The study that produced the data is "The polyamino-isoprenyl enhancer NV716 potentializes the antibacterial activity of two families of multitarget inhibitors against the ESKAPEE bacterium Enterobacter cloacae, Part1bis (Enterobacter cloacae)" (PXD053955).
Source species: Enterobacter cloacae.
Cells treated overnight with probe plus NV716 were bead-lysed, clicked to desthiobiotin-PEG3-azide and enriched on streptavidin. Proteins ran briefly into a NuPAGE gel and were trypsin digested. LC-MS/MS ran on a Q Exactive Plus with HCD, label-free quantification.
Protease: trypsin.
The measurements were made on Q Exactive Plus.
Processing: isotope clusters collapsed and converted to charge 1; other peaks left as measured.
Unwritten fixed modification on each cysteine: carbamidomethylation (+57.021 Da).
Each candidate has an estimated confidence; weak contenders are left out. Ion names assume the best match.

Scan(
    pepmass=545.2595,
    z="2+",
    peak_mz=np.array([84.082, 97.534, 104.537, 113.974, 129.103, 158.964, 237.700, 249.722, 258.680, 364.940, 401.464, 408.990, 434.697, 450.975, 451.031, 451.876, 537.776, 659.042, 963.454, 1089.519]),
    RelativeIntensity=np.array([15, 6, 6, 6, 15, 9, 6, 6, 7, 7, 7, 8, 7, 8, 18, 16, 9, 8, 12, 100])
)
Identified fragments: none made
Rank 1: unidentified
Precursor neutral mass: 1088.504 Da